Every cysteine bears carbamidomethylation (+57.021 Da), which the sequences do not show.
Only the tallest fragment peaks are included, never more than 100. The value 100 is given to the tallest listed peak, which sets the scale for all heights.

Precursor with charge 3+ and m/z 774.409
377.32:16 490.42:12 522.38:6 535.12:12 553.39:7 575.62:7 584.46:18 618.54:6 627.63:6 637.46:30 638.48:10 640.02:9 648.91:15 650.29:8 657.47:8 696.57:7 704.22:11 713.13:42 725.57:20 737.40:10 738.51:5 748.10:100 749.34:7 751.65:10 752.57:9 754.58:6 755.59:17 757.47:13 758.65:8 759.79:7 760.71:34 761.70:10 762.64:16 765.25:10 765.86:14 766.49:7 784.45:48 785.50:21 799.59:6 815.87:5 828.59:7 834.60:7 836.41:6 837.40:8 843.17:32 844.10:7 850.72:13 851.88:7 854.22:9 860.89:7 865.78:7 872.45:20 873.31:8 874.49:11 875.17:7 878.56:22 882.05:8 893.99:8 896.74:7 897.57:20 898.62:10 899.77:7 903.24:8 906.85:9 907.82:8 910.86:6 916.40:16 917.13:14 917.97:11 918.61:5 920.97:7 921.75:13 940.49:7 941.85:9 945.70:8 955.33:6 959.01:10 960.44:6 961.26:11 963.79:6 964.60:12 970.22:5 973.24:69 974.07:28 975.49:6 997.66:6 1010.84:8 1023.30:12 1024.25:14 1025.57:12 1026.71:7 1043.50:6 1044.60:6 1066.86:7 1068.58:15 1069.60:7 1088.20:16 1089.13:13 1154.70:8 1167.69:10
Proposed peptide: TSANTHIFPVVEQLFFLTEK (confidence 0.99)
Modifications: none
Stretches of unproven order: T1-F8, P9-V10, T18-E19
Peak identities:
377.32  y3
490.42  y4
535.12  b10²⁺
584.46  b11²⁺
637.46  y5
638.48  y5 M+1
640.02  b12-H2O²⁺
648.91  b12²⁺
713.13  b13²⁺
725.57  y12²⁺
760.71  b14-H2O²⁺
784.45  y6
785.50  y6 M+1
843.17  b15²⁺
872.45  b8
873.31  b8 M+1
897.57  y7
898.62  y7 M+1
973.24  b17²⁺
1025.57  y8
1026.71  y8 M+1
1068.58  b10
1069.60  b10 M+1
1088.20  b19²⁺
1154.70  y9
1167.69  b11

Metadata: In terms of species, the sample is from Magallana gigas. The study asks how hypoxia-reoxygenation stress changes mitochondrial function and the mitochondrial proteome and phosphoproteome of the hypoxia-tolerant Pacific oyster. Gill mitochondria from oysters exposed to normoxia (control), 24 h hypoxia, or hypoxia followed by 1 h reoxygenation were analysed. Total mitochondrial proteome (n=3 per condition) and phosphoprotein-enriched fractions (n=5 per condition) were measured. Sample conditions: material: gill mitochondria; extract: phosphoprotein-enriched mitochondrial proteins. enzyme=trypsin. Low-resolution MS/MS; allow 0.5 m/z on fragment masses.